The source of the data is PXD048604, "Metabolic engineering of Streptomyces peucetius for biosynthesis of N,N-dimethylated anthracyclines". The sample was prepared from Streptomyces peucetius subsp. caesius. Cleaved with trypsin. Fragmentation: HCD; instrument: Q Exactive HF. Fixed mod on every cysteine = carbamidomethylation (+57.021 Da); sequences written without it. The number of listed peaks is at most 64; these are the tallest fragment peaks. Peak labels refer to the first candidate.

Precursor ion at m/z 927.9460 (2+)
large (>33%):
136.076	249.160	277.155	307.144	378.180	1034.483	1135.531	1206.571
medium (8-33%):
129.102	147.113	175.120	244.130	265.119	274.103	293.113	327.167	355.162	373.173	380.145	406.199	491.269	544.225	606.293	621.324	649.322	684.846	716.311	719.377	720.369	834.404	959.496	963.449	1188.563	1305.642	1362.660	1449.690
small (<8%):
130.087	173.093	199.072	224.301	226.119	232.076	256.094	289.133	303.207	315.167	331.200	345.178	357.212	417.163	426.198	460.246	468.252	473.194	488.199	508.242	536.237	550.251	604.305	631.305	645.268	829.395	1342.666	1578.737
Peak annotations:
y1 +K 147.113
y2 +C 307.144
y3 +A 378.180
y4 +I 491.269
y5 +D 606.293
y6 +I 719.377
y7 +D 834.404
y8 +E 963.449
y9 +A 1034.483
y10 +T 1135.531
y11 +A 1206.571
y12 +V 1305.642
y13 +G 1362.660
y14 +S 1449.690
y15 +E 1578.737
b2 +LY 277.155
b3 +E 406.199
b5 +SG 550.251
b6 +V 649.322
y1-H2O 129.102
y1-NH3 130.087
y2-H2O 289.133
y11-H2O 1188.563
b6-H2O 631.305
a2 249.160
a6 621.324
internal AT 173.093
internal SGV-H2O 226.119
internal AC 232.076
internal SGV 244.130
internal ESG-H2O 256.094
internal YE-CO 265.119
internal ESG 274.103
internal YE 293.113
internal SGVA 315.167
internal ESGV 373.173
internal YES 380.145
internal TAED 417.163
immonium Y 136.076
Proposed sequence: LYESGVATAEDIDIACK (low, 50%); alternatively LYESGVATAEDIDLACK (low, 50%)
Leucine and isoleucine cannot be told apart here.
Observed mass: 1853.877 Da